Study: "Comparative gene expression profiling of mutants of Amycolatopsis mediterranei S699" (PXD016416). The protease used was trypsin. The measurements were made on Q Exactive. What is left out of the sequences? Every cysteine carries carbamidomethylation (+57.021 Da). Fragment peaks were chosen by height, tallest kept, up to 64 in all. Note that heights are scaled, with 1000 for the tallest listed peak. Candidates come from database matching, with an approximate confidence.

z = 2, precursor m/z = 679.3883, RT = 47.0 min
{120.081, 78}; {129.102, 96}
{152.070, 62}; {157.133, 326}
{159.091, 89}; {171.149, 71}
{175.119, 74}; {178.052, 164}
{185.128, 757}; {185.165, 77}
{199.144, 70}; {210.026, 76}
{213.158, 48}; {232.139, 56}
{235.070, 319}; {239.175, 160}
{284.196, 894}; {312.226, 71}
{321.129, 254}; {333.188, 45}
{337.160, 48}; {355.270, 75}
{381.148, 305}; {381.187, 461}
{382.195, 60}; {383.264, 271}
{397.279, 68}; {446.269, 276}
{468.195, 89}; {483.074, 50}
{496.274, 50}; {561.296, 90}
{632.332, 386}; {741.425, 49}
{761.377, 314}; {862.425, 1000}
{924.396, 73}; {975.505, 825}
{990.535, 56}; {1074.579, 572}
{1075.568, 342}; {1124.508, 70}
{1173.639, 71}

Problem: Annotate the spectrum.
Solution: y1 = 175.119, y2 = 232.139, y3 = 333.188, y4 = 446.269, y5 = 561.296, y6 = 632.332, y7 = 761.377, y7 2+ = 381.187, y8 = 862.425, y9 = 975.505, y10 = 1074.579, y11 = 1173.639, b2 = 185.128, b3 = 284.196, b4 = 383.264, a2 = 157.133, a4 = 355.270, internal VV-CO = 171.149, internal LV-CO = 185.165, internal VV = 199.144, internal LV = 213.158, internal LVV = 312.226

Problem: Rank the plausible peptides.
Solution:
#1 ALVVLTEADLTGR: near certain

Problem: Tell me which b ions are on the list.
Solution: b2, b3 and b4.

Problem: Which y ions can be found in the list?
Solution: y1, y2, y3, y4, y5, y6, y7, y8, y9, y10 and y11.

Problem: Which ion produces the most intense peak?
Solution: Identity of m/z 862.425: y8 - the last 8 residues (TEADLTGR), charge 1+.